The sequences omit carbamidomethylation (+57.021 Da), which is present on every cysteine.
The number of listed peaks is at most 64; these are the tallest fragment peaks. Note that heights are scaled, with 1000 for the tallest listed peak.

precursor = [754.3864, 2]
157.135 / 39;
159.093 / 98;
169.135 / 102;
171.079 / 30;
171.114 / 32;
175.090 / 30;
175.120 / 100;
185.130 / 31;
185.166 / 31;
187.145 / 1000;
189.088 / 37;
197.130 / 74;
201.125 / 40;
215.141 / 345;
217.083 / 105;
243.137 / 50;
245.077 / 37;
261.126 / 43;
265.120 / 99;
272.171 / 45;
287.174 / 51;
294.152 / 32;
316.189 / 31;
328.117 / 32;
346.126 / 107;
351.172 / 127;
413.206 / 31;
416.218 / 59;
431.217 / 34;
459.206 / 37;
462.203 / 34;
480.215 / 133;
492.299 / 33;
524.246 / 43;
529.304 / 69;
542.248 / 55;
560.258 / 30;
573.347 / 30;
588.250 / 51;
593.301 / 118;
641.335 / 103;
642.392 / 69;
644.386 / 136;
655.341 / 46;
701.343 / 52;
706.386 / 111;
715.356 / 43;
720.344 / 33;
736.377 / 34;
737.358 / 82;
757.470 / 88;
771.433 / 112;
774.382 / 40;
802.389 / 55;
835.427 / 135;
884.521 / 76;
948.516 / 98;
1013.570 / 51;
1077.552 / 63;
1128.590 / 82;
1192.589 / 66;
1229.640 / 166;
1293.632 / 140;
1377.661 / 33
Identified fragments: y2 +M(ox)K 294.152 | y3 +G 351.172 | y4 +E 480.215 | y5 +I 593.301 | y6 +I 706.386 | y7 +E 835.427 | y8 +L 948.516 | y9 +E 1077.552 | y10 +D 1192.589 | y11 +T 1293.632 | b2 +TL 215.141 | b3 +T 316.189 | b4 +D 431.217 | b5 +E 560.258 | b7 +LE 802.389 | y3-CH4SO 287.174 | y4-CH4SO 416.218 | y4-H2O 462.203 | y5-CH4SO 529.304 | y6-CH4SO 642.392 | y7-CH4SO 771.433 | y8-CH4SO 884.521 | y10-CH4SO 1128.590 | y11-CH4SO 1229.640 | b2-H2O 197.130 | b4-H2O 413.206 | b5-H2O 542.248 | b6-H2O 655.341 | a2 187.145 | int(TD-CO) 189.088 | int(TD) 217.083 | int(EL) 243.137 | int(DE) 245.077 | int(TDE-H2O) 328.117 | int(TDE) 346.126
Interpretation: TLTDELEIIEGM(ox)K
Confidence: 0.99
Next best: none
Chemical formula: C64H110N14O25S | Calculated mass: 1506.7487 Da | Intensity explained: 70% | Bonds covered: 10 of 12 | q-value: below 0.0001 | Protein match: Heat shock protein 60 (101741707, A0A8R2AFV9)

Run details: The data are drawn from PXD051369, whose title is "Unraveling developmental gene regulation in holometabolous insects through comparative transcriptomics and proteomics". Taxon: Bombyx mori. Cryo-milled whole animals lysed in LDS/DTT, short NuPAGE gel run, in-gel trypsin digestion, C18 StageTips; 50 cm C18 nanoLC, Orbitrap Exploris 480, positive mode, top-20 DDA; MaxQuant LFQ. Sample conditions: material: whole animal; time: egg, freshly laid (white); stage: egg. The digest was prepared with trypsin. Instrument and fragmentation method: Orbitrap Exploris 480, HCD.